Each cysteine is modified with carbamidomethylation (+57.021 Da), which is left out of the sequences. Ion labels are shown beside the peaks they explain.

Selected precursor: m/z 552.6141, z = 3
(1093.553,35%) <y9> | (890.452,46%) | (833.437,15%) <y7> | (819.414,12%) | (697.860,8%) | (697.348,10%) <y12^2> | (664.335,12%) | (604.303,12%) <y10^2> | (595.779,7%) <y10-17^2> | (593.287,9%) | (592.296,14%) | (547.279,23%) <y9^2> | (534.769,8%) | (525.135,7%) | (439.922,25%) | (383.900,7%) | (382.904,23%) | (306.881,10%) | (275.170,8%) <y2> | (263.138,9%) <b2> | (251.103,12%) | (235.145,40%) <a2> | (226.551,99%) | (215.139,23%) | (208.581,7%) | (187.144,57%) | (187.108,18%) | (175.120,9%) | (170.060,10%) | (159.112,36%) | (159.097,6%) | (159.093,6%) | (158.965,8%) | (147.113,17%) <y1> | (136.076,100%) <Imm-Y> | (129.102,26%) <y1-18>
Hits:
#1 VYSVNPYAEKTEQK (confidence 90%)
PTMs: none | Chemical formula: C74H114N18O25 | Error: +0.1 ppm | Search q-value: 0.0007 | Source protein: DIS3-like exonuclease 2 (FOMPIDRAFT_49092, S8G070) | Protein positions: 1125-1138 | Residues the ladder does not order: V1-Y2, S3-V4, P6-Y7, A8-E12

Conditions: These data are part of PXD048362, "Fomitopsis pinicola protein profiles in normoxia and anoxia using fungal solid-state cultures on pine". Source species: Fomitopsis pinicola. Shotgun proteomics compared the brown-rot fungus Fomitopsis pinicola grown in solid-state culture on pine wood under normoxia (air) and anoxia (nitrogen). The aim was to characterise the molecular changes, including wood-degrading enzymes, induced by each atmosphere. Enzyme: trypsin. The instrument used was Orbitrap Exploris 480.